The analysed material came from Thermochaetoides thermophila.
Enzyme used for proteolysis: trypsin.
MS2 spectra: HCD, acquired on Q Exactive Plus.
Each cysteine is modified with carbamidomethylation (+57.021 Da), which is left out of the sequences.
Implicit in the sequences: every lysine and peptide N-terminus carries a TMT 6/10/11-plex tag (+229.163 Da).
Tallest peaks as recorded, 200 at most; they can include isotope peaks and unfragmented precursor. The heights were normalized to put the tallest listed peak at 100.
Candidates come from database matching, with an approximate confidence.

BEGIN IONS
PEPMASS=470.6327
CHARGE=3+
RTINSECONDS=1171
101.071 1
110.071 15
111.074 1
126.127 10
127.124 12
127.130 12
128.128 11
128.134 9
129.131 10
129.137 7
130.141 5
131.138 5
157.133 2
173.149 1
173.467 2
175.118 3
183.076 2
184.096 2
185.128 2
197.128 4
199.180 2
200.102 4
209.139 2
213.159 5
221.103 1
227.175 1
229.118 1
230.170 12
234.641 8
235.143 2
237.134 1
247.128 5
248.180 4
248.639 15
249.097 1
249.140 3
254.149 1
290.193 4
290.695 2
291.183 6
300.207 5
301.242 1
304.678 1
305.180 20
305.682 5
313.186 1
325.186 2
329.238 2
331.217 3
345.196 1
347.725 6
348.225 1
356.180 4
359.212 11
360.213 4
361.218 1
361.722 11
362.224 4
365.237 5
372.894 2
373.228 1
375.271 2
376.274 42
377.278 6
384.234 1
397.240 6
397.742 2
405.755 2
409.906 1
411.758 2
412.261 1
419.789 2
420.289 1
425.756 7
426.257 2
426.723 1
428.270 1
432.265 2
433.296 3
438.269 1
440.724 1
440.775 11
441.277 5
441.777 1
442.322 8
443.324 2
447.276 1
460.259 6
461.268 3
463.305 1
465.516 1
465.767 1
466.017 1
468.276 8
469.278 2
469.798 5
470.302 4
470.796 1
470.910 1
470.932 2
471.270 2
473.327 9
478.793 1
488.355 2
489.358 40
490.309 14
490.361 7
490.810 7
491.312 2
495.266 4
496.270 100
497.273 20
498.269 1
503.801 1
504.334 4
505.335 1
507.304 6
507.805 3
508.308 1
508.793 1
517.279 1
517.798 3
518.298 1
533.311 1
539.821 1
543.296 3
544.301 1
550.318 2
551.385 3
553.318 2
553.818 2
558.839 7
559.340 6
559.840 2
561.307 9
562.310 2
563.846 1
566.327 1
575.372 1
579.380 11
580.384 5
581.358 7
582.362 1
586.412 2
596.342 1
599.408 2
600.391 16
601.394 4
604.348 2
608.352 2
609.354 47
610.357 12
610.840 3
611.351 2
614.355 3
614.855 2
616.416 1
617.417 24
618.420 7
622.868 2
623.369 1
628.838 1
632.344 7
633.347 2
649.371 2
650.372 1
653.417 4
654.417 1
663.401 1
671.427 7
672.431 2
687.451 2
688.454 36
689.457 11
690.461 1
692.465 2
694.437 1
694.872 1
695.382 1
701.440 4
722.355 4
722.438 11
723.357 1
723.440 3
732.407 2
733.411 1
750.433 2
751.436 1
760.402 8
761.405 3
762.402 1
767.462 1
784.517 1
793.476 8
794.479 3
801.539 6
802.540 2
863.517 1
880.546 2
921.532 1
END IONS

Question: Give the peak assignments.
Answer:
  376.274 y1+
  489.358 y2+
  617.417 y3+
  688.454 y4+
  801.539 y5+
  359.212 b1+
  496.270 b2+
  248.639 b2++
  609.354 b3+
  305.180 b3++
  722.438 b4+
  361.722 b4++
  793.476 b5+
  397.240 b5++
  921.532 b6+
  461.268 b6++
  599.408 y3-H2O+
  600.391 y3-NH3+
  671.427 y4-NH3+
  784.517 y5-NH3+
  331.217 a1+
  468.276 a2+
  581.358 a3+
  157.133 int. LA-CO
  185.128 int. LA
  199.180 int. LL-CO
  200.102 int. AQ
  227.175 int. LL
  313.186 int. LAQ
  101.071 imm Q
  110.071 imm H
  230.170 intact tag
  126.127 reporter
  127.124 reporter
  127.130 reporter
  128.128 reporter
  128.134 reporter
  129.131 reporter
  129.137 reporter
  130.141 reporter
  131.138 reporter
  111.074 imm H 13C
  249.140 b2++ 13C
  305.682 b3++ 13C
  360.213 b1+ 13C
  361.218 b1+ 13C2
  362.224 b4++ 13C
  377.278 y1+ 13C
  397.742 b5++ 13C
  469.278 a2+ 13C
  490.361 y2+ 13C
  497.273 b2+ 13C
  582.362 a3+ 13C
  601.394 y3-NH3+ 13C
  610.357 b3+ 13C
  618.420 y3+ 13C
  672.431 y4-NH3+ 13C
  689.457 y4+ 13C
  690.461 y4+ 13C2
  723.440 b4+ 13C
  794.479 b5+ 13C
  802.540 y5+ 13C

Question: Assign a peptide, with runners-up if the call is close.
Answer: EHLLAQLK
Chance of being right: 99%

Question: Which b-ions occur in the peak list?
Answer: b1, b2, b3, b4, b5 and b6.

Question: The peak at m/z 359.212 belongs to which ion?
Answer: The peak at m/z 359.212 is b1+: the first residue (E), charge 1+.

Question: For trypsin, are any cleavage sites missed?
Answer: None were missed.

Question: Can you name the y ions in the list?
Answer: y1, y2, y3, y4 and y5.